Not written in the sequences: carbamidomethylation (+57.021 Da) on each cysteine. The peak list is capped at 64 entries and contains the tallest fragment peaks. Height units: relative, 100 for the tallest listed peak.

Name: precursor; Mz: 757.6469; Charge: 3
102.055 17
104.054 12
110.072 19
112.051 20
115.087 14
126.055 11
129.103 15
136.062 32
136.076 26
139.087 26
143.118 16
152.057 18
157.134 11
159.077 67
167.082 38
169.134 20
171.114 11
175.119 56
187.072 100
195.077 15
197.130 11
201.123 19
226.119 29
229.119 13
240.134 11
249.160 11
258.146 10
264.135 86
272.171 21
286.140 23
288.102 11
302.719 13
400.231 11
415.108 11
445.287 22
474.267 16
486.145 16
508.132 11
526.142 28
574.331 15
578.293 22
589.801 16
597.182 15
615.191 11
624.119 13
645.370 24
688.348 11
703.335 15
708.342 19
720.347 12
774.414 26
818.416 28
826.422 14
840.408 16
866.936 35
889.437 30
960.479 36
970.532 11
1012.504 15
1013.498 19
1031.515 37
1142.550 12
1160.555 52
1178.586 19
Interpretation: DAVEDS(ph)DDAIEAADEAEAAKR (99%)
Modified residues: phosphorylation on S6 | Molecular formula: C87H140N25O44P | Calculated monoisotopic mass: 2269.9224 Da | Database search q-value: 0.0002 | Protein's organism: Neurospora crassa | Neutral mass: 2269.919 Da | Order not fixed by the main ion series: D1-A2, E4-I10, A18-K20
Marked peaks:
y1: 175.119
y4: 445.287
y5: 574.331
y6: 645.370
y7: 774.414
y8: 889.437
y9: 960.479
y10: 1031.515
y11: 1160.555
b2: 187.072
b3: 286.140
y10-H2O: 1013.498
y11-H2O: 1142.550
a2: 159.077
a3: 258.146
Imm-E: 102.055

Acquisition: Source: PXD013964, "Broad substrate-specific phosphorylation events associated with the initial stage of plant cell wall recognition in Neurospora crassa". The sample was sourced from Neurospora crassa. Sample conditions: strain: FGSC 2489; genotype: wild type; medium: Vogel's salts, pre-grown on 2% sucrose; treatment: D-xylose; dose: 2 mM; time: 2 minute; extract: IMAC phosphopeptide enrichment. Protein cleavage by trypsin. Which instrument? Q Exactive.